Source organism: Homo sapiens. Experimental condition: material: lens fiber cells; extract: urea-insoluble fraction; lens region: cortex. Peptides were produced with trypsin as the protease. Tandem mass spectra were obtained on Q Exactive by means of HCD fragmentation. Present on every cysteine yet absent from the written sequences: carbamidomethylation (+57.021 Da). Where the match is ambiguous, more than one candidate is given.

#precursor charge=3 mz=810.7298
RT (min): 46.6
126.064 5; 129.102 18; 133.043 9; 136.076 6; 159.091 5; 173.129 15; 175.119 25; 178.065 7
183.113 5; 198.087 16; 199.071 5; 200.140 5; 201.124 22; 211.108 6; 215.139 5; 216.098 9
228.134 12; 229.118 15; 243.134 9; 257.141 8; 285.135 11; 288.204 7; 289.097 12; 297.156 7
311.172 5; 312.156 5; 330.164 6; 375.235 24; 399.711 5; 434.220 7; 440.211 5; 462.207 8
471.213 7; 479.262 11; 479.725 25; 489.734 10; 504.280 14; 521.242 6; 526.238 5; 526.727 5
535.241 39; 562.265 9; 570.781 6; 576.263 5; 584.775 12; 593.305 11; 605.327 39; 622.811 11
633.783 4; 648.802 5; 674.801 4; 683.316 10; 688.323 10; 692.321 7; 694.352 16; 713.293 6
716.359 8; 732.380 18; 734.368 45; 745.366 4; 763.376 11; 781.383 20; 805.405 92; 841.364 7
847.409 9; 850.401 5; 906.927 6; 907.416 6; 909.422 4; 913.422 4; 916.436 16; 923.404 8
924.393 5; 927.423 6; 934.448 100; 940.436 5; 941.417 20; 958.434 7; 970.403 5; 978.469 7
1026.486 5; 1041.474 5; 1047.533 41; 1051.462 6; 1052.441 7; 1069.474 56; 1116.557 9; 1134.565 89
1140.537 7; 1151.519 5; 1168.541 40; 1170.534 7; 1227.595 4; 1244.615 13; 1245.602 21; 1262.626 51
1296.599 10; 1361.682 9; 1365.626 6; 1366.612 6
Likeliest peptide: VELHNTSCQVQSLQ(deam)AETESLR [high]
Elemental formula: C99H164N30O39S | Monoisotopic mass: 2429.1493 Da | Precursor error: +7.5 ppm | Intensity explained: 79% | Protein match: Phakinin (BFSP2, Q13515) | Protein positions: 319-339 | Precursor neutral mass: 2429.168 Da | Order not shown by the fragments: V1-E2, L3-H4
Identified fragments: 133.043 immonium C(cam), 175.119 y_1, 198.087 internal NT-H2O, 200.140 internal QV-CO, 201.124 a_2, 211.108 b_2-H2O, 215.139 internal EL-CO, 216.098 internal NT, 228.134 internal QV, 229.118 b_2, 243.134 internal EL, 288.204 y_2, 289.097 internal CQ, 297.156 b_5^2+, 312.156 internal SLQ(deam)-H2O, 330.164 internal SLQ(deam), 375.235 y_3, 462.207 b_8-H2O^2+, 471.213 b_8^2+, 479.262 b_4, 504.280 y_4, 526.238 b_9-H2O^2+, 526.727 b_9-NH3^2+, 535.241 b_9^2+, 576.263 b_10-NH3^2+, 584.775 b_10^2+, 593.305 b_5, 605.327 y_5, 622.811 y_11-H2O^2+, 648.802 b_11^2+, 683.316 b_12-H2O^2+, 692.321 b_12^2+, 694.352 b_6, 716.359 y_6-H2O, 734.368 y_6, 763.376 b_7-H2O, 781.383 b_7, 805.405 y_7, 913.422 b_16^2+, 916.436 y_8-H2O, 923.404 b_8-H2O, 924.393 b_8-NH3, 934.448 y_8, 941.417 b_8, 1041.474 a_9, 1047.533 y_9, 1051.462 b_9-H2O, 1052.441 b_9-NH3, 1069.474 b_9, 1116.557 y_10-H2O, 1134.565 y_10, 1151.519 b_10-NH3, 1168.541 b_10, 1244.615 y_11-H2O, 1245.602 y_11-NH3, 1262.626 y_11, 1296.599 b_11, 1361.682 y_12, 1365.626 b_12-H2O, 1366.612 b_12-NH3